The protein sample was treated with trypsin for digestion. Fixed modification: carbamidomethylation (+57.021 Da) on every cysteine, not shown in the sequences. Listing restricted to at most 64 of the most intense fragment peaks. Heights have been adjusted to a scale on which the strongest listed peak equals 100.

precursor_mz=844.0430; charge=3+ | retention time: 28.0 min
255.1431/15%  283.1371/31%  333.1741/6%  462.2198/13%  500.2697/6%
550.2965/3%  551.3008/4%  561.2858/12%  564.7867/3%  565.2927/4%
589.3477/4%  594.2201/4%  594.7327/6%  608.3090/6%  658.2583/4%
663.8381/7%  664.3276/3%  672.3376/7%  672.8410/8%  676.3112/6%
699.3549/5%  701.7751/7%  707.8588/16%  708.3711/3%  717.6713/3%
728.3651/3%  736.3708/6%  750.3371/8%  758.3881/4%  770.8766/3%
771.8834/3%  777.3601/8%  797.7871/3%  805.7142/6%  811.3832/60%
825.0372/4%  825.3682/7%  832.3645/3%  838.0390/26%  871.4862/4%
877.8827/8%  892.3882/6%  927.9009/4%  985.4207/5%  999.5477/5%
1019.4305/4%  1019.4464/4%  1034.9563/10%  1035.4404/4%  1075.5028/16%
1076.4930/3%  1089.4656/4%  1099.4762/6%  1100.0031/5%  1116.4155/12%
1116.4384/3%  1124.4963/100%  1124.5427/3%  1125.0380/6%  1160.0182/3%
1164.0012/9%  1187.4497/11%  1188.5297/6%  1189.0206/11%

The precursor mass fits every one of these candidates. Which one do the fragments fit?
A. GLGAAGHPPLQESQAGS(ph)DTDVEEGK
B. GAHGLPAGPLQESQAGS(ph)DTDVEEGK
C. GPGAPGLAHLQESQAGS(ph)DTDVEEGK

C fits best.

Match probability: 99%
Ion assignments:
a4	255.1431
b4	283.1371
y3	333.1741
y4	462.2198
b11(2+)	500.2697
b7	550.2965
y5	561.2858
b12(2+)	564.7867
b12(2+) isotope	565.2927
PGLAHL internal	589.3477
y11(2+)	594.2201
b13(2+)	608.3090
y12(2+)	658.2583
b14-NH3(2+)	663.8381
b14(2+)	672.3376
b14(2+) isotope	672.8410
y6	676.3112
b15-NH3(2+)	699.3549
y13(2+)	701.7751
b15(2+)	707.8588
b16(2+)	736.3708
b9	758.3881
b17-H3PO4(2+)	770.8766
y7	777.3601
p-H3PO4(3+)	811.3832
y24(3+)	825.0372
y24(3+) isotope	825.3682
p-H2O(3+)	838.0390
b10	871.4862
y8	892.3882
b19(2+)	927.9009
b20(2+)	985.4207
b11	999.5477
b21(2+)	1034.9563
y21-H3PO4(2+)	1075.5028
y11-H3PO4	1089.4656
b22(2+)	1099.4762
y10	1116.4155
y21(2+)	1124.4963
y22(2+)	1160.0182
b23(2+)	1164.0012
y11	1187.4497
y23(2+)	1188.5297